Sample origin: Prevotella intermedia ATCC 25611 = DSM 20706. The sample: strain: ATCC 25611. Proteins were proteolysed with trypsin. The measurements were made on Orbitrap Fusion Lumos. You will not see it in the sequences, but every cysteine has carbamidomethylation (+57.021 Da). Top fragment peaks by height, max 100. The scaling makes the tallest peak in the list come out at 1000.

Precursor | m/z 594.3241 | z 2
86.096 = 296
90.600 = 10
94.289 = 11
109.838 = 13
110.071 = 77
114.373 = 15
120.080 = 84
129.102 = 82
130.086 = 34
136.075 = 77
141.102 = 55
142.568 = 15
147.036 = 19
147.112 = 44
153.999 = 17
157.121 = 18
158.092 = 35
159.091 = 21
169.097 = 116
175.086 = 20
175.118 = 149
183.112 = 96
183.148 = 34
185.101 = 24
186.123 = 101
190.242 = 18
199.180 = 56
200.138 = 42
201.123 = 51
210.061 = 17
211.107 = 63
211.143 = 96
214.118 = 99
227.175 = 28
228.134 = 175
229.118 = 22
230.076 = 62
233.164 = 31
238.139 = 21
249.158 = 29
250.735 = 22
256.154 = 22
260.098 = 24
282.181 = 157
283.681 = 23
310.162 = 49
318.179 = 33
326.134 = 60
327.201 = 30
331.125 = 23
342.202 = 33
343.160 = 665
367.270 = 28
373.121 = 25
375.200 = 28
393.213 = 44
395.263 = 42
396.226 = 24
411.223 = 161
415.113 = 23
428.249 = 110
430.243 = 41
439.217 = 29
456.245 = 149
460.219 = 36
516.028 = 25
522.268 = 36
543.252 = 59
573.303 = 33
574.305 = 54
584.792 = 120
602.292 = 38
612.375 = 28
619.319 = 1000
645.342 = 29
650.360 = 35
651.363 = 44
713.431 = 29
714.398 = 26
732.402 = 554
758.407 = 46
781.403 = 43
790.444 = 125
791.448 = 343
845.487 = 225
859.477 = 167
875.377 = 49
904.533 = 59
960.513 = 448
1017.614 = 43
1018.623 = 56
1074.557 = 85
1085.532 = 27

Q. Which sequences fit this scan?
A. LNDILPFAER, very high

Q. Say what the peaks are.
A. y1+ at 175.118 | y3+ at 375.200 | y4+ at 522.268 | y5+ at 619.319 | y5++ at 310.162 | y6+ at 732.402 | y7+ at 845.487 | y8+ at 960.513 | y9+ at 1074.557 | b2+ at 228.134 | b3+ at 343.160 | b4+ at 456.245 | y1-NH3+ at 158.092 | y5-NH3+ at 602.292 | y6-H2O+ at 714.398 | b2-NH3+ at 211.107 | b3-NH3+ at 326.134 | b4-NH3+ at 439.217 | a2+ at 200.138 | a4+ at 428.249 | int LP-CO at 183.148 | int IL-CO at 199.180 | int DI-CO at 201.123 | int LP at 211.143 | int IL at 227.175 | int DI at 229.118 | int ND at 230.076 | int DIL at 342.202 | immonium L/I at 86.096 | immonium F at 120.080

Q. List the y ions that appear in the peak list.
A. y1, y3, y4, y5, y6, y7, y8 and y9.

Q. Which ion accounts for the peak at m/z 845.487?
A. m/z 845.487, ion y7+, the last 7 residues (ILPFAER), charge 1+.

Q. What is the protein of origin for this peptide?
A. Rossmann fold nucleotide-binding protein Smf (PI172_0259, A0AAD1F6F2), residues 60 to 69 (not unique: other genes encoding it, 1).